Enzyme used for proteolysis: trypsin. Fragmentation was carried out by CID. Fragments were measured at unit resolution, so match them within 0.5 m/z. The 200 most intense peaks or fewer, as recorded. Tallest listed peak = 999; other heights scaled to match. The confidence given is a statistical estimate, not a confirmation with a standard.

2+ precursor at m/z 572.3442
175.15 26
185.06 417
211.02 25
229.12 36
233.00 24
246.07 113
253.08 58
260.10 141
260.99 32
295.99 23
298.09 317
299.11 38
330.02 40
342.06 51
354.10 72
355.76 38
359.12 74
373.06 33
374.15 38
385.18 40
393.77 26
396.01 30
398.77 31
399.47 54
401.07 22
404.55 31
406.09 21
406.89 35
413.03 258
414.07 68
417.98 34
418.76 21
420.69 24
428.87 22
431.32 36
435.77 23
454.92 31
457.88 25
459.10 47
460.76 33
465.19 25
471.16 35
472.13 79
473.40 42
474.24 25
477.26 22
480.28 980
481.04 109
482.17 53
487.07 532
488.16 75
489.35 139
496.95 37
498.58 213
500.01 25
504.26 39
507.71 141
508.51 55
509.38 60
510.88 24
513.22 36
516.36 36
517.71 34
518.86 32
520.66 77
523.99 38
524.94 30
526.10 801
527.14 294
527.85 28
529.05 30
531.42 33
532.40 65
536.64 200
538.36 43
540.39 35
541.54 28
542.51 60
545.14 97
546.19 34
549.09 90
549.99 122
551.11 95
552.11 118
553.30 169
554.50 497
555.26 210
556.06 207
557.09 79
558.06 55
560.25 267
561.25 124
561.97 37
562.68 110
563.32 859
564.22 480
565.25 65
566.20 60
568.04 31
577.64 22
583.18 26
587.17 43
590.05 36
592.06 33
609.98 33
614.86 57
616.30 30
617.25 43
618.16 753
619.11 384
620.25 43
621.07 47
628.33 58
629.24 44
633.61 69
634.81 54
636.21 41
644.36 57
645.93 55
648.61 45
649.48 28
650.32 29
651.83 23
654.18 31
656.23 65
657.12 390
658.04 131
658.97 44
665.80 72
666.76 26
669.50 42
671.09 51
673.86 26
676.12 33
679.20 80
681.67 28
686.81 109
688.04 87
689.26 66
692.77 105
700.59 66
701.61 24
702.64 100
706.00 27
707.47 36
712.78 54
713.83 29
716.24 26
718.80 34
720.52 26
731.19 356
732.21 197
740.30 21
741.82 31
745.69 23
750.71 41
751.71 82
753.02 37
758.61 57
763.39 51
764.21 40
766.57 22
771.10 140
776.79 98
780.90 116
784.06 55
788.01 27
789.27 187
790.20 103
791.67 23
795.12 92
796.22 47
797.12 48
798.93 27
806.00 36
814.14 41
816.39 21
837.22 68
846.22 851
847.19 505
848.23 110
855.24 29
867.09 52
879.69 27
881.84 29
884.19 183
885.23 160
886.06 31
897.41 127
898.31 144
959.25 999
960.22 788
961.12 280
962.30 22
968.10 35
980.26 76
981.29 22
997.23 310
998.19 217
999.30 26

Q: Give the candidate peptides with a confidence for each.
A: ALLDIMNILK, confident, 99%

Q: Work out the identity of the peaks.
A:
185.06 → b2
260.10 → y2
298.09 → b3
373.06 → y3
413.03 → b4
414.07 → b4+i
480.28 → y8(2+)
487.07 → y4
488.16 → y4+i
526.10 → b5
527.14 → b5+i
536.64 → y9(2+)
563.32 → p-H2O(2+)
618.16 → y5
619.11 → y5+i
657.12 → b6
658.04 → b6+i
731.19 → y6
732.21 → y6+i
771.10 → b7
846.22 → y7
847.19 → y7+i
884.19 → b8
959.25 → y8
997.23 → b9
998.19 → b9+i

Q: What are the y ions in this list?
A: y2, y3, y4, y5, y6, y7, y8 and y9.

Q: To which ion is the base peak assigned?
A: m/z 959.25 is labelled y8, which refers to the last 8 residues (LDIMNILK), charge 1+.